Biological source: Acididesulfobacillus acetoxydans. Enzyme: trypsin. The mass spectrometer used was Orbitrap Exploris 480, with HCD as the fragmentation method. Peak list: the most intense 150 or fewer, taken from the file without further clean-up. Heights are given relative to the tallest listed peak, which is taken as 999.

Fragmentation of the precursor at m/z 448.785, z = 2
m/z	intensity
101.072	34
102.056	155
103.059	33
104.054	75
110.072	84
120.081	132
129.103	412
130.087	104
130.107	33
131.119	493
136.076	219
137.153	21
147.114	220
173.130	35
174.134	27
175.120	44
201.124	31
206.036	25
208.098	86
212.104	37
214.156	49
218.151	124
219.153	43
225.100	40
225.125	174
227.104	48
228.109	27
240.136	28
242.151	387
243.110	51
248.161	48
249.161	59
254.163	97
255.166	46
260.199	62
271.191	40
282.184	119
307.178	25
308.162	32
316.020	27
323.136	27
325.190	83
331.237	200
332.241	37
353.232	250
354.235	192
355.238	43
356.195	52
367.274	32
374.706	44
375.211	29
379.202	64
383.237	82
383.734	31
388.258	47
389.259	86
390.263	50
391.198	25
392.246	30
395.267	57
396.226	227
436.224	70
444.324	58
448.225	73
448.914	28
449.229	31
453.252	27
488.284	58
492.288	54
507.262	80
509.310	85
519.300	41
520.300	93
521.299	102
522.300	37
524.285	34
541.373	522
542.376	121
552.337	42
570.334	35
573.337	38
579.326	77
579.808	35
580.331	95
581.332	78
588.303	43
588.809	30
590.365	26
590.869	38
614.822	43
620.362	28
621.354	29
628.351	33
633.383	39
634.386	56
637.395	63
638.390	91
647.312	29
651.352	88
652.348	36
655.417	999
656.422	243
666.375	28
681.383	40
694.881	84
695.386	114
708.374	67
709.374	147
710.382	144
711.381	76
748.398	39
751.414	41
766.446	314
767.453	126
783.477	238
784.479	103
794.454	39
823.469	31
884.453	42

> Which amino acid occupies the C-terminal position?
That is lysine (K).

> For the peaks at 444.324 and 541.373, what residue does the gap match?
The observed gap, 97.049, agrees with the residue mass of proline (P), 97.053.

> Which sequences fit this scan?
LQNPLALK
Conf.: 0.99
Could also be: -

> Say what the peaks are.
immonium Q 101.072, y1-H2O 129.103, y1-NH3 130.087, y1-H2O iso1 130.107, y1 147.114, a2 214.156, b2-NH3 225.125, b2 242.151, y2 260.199, y5^2 271.191, internal PLA 282.184, internal NPL 325.190, y3 331.237, y3 iso1 332.241, b3 356.195, y7-NH3^2 383.734, y7^2 392.246, internal PLAL 395.267, internal NPLA 396.226, b4-NH3 436.224, y4 444.324, b4 453.252, y5 541.373, y5 iso1 542.376, y6-NH3 638.390, y6 655.417, y6 iso1 656.422, y7-NH3 766.446, y7-NH3 iso1 767.453, y7 783.477, y7 iso1 784.479
Probably co-isolated: RPVPEELMAVAK [z=3] - y2 218.151, b2 254.163, b3 353.232, y4 388.258, y5 519.300, b5 579.326, b6 708.374